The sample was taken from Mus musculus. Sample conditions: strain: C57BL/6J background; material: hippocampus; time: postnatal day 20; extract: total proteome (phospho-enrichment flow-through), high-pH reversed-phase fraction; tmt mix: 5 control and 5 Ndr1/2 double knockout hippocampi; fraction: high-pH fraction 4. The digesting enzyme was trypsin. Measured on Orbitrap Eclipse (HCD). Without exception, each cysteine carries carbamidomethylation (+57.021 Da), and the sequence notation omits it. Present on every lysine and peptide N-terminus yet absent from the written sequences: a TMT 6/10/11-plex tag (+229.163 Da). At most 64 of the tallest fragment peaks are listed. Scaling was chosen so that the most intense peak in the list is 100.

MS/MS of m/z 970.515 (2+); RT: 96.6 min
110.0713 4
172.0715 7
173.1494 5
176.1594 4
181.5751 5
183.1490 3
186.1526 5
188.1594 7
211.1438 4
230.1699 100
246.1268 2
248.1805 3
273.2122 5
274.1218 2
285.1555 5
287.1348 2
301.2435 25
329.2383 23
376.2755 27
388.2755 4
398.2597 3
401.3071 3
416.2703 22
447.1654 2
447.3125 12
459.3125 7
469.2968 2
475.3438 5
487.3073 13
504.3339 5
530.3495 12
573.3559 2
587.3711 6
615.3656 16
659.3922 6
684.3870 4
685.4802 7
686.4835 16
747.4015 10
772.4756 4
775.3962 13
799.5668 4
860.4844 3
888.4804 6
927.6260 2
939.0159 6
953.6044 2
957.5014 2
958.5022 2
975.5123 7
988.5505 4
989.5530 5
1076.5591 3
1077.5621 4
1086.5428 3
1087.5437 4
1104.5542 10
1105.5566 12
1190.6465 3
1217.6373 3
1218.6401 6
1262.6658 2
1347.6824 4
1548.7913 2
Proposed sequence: VSAQCLSEIEM[Oxidation]AK 0.99
Theoretical neutral mass: 1939.0160 Da; Matched intensity: 72%; Backbone bonds with an ion: 11 of 12; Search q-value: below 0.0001; Precursor neutral mass: 1939.015 Da; Order not shown by the fragments: E10-M11
Peak labels:
110.0713 4 ?
172.0715 7 ?
173.1494 5 ?
176.1594 4 ?
181.5751 5 ?
183.1490 3 ?
186.1526 5 ?
188.1594 7 ?
211.1438 4 ?
230.1699 100 cleaved tag
246.1268 2 ?
248.1805 3 ?
273.2122 5 ?
274.1218 2 ?
285.1555 5 ?
287.1348 2 internal SAQ
301.2435 25 a(1)
329.2383 23 b(1)
376.2755 27 y(1)
388.2755 4 a(2)
398.2597 3 b(2)-H2O
401.3071 3 ?
416.2703 22 b(2)
447.1654 2 internal SAQC
447.3125 12 y(2)
459.3125 7 a(3)
469.2968 2 b(3)-H2O
475.3438 5 ?
487.3073 13 b(3)
504.3339 5 ?
530.3495 12 y(3)-CH4SO
573.3559 2 ?
587.3711 6 a(4)
615.3656 16 b(4)
659.3922 6 y(4)-CH4SO
684.3870 4 ?
685.4802 7 ?
686.4835 16 ?
747.4015 10 a(5)
772.4756 4 y(5)-CH4SO
775.3962 13 b(5)
799.5668 4 ?
860.4844 3 a(6)
888.4804 6 b(6)
927.6260 2 ?
939.0159 6 ?
953.6044 2 ?
957.5014 2 b(7)-H2O
958.5022 2 b(7)-H2O isotope
975.5123 7 b(7)
988.5505 4 y(7)-CH4SO
989.5530 5 ?
1076.5591 3 a(8)
1077.5621 4 a(8) isotope
1086.5428 3 b(8)-H2O
1087.5437 4 b(8)-H2O isotope
1104.5542 10 b(8)
1105.5566 12 b(8) isotope
1190.6465 3 ?
1217.6373 3 b(9)
1218.6401 6 ?
1262.6658 2 ?
1347.6824 4 ?
1548.7913 2 ?